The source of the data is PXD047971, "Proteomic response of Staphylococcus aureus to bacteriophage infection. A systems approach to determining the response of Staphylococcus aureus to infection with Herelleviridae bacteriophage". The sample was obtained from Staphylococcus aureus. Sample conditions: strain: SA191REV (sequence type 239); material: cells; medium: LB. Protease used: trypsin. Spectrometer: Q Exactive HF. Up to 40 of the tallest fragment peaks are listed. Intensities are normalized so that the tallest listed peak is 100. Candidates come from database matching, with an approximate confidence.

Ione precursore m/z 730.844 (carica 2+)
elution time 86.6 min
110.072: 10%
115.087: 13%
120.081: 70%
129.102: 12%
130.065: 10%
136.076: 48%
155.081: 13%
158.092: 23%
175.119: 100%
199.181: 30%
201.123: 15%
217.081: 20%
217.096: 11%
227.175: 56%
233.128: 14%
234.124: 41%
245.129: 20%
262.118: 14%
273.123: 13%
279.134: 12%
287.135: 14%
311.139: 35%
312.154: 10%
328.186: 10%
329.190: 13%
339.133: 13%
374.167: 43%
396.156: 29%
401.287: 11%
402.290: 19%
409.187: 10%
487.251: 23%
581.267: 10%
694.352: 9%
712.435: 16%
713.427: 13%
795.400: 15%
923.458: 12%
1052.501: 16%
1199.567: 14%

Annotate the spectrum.
y(1)	175.119
y(4)	581.267
y(5)	694.352
y(6)	795.400
y(7)	923.458
y(8)	1052.501
y(9)	1199.567
b(2)	262.118
b(3)	409.187
y(1)-NH3	158.092
a(2)	234.124
imm(F)	120.081
imm(Y)	136.076

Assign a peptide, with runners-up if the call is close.
NFFEQTLENYR (99%)